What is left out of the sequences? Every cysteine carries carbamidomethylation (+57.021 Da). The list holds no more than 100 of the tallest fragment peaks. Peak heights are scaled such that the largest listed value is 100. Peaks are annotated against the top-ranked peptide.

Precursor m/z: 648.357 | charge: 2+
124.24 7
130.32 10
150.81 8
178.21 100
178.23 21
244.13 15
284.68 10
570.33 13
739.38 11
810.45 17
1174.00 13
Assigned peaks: y7 (810.45) | b3 (244.13)
Peptide call: GVSK[GG]AVEHINK
Estimated probability: 0.60
Observed mass: 1294.699 Da

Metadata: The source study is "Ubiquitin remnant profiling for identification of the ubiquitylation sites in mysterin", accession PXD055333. The sample was prepared from Homo sapiens. Sample conditions: strain: HEK293T; material: cells; genotype: mysterin wild type overexpression; extract: K-ε-GG ubiquitin remnant peptide enrichment. Enzyme: trypsin. Instrument: Orbitrap Fusion Lumos (fragmentation by HCD).